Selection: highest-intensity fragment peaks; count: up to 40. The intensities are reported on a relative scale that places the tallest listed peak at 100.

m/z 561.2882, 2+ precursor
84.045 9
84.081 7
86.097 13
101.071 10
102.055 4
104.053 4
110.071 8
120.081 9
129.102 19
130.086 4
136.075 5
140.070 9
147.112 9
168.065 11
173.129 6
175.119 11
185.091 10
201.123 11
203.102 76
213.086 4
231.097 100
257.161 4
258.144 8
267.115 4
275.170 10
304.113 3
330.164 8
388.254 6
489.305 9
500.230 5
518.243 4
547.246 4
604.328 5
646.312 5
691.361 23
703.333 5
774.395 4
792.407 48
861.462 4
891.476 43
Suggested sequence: TEVTSDTLQK (confidence 99%)
Modifications: none
Chemical formula: C46H80N12O20
Monoisotopic mass: 1120.5612 Da
Precursor error: +0.6 ppm
Matched intensity: 84%
Backbone bonds with an ion: 8 of 9
Protein's organism: Mus musculus
Neutral mass: 1120.562 Da
Fragment ions:
mz,ion
147.11,y(1)+
275.17,y(2)+
388.25,y(3)+
489.31,y(4)+
604.33,y(5)+
691.36,y(6)+
792.41,y(7)+
891.48,y(8)+
231.10,b(2)+
330.16,b(3)+
518.24,b(5)+
129.10,y(1)-H2O+
130.09,y(1)-NH3+
257.16,y(2)-H2O+
258.14,y(2)-NH3+
774.40,y(7)-H2O+
213.09,b(2)-H2O+
500.23,b(5)-H2O+
203.10,a(2)+
173.13,int VT-CO
201.12,int VT
304.11,int TSD
84.05,imm. E-H2O
84.08,imm. K-NH3
86.10,imm. L/I
101.07,imm. Q
102.06,imm. E

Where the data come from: The sample analysed here came from Mus musculus. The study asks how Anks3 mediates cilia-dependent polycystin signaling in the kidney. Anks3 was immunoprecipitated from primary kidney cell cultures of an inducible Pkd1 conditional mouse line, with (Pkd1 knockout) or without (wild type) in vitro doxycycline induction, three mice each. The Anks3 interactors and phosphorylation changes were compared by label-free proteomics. Experimental condition: strain: Pkd1 flox/flox; Pax8rtTA; TetOCre; material: primary kidney cell culture; extract: anti-Anks3 immunoprecipitate, 75 kDa gel band. Proteins were cut into peptides with trypsin. The instrument in this experiment was Q Exactive Plus.